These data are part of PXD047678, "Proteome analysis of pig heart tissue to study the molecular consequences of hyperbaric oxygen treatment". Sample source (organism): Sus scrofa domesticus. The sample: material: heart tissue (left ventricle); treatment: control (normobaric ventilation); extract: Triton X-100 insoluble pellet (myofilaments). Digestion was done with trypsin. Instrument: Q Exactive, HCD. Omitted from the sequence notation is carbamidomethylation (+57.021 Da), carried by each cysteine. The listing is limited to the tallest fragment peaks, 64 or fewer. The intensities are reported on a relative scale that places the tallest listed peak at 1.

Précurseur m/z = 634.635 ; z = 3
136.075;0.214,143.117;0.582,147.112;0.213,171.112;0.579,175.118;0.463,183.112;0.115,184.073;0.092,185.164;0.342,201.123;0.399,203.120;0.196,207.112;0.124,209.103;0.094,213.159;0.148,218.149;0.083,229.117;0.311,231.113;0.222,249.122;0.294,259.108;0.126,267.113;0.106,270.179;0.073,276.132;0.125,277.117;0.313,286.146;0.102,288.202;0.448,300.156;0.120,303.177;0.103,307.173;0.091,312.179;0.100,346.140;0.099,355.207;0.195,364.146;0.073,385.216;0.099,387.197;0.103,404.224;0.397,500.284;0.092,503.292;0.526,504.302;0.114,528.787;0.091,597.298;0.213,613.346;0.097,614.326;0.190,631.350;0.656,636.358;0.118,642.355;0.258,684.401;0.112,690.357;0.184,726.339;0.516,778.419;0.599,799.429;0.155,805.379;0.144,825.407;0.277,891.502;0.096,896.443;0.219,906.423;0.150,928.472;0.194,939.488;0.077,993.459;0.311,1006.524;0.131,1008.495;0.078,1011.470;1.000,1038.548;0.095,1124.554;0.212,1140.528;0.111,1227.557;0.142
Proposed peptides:
1. VAVEFESFSTDSTFHAK	secure, 99%
Mods: none
Intensity explained: 24%
Backbone bonds with an ion: 11 of 16
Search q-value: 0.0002
Stretches of unproven order: V1-A2, E4-E6, S12-F14
Peak labels:
136.075;0.214 (?),143.117;0.582 (a(2)),147.112;0.213 (y(1)),171.112;0.579 (b(2)),175.118;0.463 (?),183.112;0.115 (?),184.073;0.092 (?),185.164;0.342 (?),201.123;0.399 (y(2)-NH3),203.120;0.196 (?),207.112;0.124 (?),209.103;0.094 (?),213.159;0.148 (?),218.149;0.083 (y(2)),229.117;0.311 (?),231.113;0.222 (?),249.122;0.294 (?),259.108;0.126 (?),267.113;0.106 (?),270.179;0.073 (b(3)),276.132;0.125 (?),277.117;0.313 (?),286.146;0.102 (?),288.202;0.448 (?),300.156;0.120 (internal-AVE),303.177;0.103 (?),307.173;0.091 (?),312.179;0.100 (?),346.140;0.099 (internal-FES-H2O),355.207;0.195 (y(3)),364.146;0.073 (internal-FES),385.216;0.099 (?),387.197;0.103 (?),404.224;0.397 (?),500.284;0.092 (?),503.292;0.526 (?),504.302;0.114 (?),528.787;0.091 (?),597.298;0.213 (?),613.346;0.097 (?),614.326;0.190 (?),631.350;0.656 (?),636.358;0.118 (?),642.355;0.258 (?),684.401;0.112 (?),690.357;0.184 (y(6)),726.339;0.516 (?),778.419;0.599 (?),799.429;0.155 (?),805.379;0.144 (y(7)),825.407;0.277 (?),891.502;0.096 (?),896.443;0.219 (?),906.423;0.150 (y(8)),928.472;0.194 (?),939.488;0.077 (?),993.459;0.311 (y(9)),1006.524;0.131 (?),1008.495;0.078 (?),1011.470;1.000 (?),1038.548;0.095 (?),1124.554;0.212 (?),1140.528;0.111 (y(10)),1227.557;0.142 (y(11))